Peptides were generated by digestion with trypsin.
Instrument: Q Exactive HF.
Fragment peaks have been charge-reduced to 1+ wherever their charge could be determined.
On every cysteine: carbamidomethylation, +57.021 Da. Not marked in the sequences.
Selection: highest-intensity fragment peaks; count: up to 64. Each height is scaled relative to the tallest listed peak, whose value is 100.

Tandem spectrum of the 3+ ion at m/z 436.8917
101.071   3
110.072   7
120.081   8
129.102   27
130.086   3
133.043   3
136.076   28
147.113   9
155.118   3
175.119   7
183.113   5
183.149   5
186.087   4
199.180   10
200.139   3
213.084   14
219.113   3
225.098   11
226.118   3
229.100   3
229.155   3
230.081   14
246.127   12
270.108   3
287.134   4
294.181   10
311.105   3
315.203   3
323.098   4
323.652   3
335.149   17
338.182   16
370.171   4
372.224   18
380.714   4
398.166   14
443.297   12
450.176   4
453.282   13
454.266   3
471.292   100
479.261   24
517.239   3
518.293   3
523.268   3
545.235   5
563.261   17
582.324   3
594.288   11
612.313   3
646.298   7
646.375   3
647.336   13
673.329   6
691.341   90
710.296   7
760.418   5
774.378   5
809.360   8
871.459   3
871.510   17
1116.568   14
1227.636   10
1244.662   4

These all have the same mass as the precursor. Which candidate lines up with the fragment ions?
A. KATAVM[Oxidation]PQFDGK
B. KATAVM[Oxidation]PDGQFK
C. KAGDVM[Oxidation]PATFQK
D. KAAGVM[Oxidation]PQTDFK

B, peptide KATAVM[Oxidation]PDGQFK. Matched b and y ions by option: 6 for A, 8 for B, 2 for C and 3 for D.

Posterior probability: 99%
Annotation: 147.113 (y1), 294.181 (y2), 479.261 (y4), 594.288 (y5), 691.341 (y6), 200.139 (b2), 372.224 (b4), 471.292 (b5), 129.102 (y1-H2O), 130.086 (y1-NH3), 673.329 (y6-H2O), 774.378 (y7-CH4SO), 1116.568 (y11-CH4SO), 183.113 (b2-NH3), 453.282 (b5-H2O), 454.266 (b5-NH3), 443.297 (a5), 186.087 (internal-GQ), 270.108 (internal-PDG), 398.166 (internal-PDGQ), 545.235 (internal-PDGQF), 101.071 (imm Q), 120.081 (imm F)